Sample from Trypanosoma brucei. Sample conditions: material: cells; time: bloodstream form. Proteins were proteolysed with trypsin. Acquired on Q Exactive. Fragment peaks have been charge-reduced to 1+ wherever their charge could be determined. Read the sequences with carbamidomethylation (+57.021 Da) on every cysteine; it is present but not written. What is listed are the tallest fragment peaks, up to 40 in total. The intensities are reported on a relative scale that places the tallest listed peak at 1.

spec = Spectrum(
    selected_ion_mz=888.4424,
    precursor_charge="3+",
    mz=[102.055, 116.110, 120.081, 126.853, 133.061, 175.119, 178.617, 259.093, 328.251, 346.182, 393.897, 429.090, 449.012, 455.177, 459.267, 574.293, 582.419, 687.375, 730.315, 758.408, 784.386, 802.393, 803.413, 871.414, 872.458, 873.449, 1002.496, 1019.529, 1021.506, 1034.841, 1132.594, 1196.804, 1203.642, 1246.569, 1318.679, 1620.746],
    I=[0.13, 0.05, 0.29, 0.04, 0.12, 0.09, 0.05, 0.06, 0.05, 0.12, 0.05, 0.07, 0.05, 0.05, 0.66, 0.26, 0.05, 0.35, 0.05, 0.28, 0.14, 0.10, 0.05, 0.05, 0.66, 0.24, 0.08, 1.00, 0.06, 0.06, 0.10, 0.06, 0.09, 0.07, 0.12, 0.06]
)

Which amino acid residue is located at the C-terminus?
R, that is, arginine.

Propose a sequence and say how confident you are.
{"VGSTQDTLSVEEVDALFNALDLGNR": "99%"}

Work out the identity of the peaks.
175.12 is y1; 346.18 is y3; 459.27 is y4; 574.29 is y5; 687.38 is y6; 758.41 is y7; 872.46 is y8; 1019.53 is y9; 1132.59 is y10; 1203.64 is y11; 1318.68 is y12; 802.39 is b8; 1246.57 is b12; 1002.50 is y9-NH3; 784.39 is b8-H2O; 871.41 is b9-H2O; 259.09 is int EE; 102.06 is E immonium; 120.08 is F immonium

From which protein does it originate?
I/6 autoantigen (Tb07.28B13.620, Q57WG0), residues 102 to 126.

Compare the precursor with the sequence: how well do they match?
Using the theoretical m/z of 888.4435, one obtains an error of -1.2 ppm.

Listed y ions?
y1, y3, y4, y5, y6, y7, y8, y9, y10, y11 and y12.

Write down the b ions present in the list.
b8 and b12.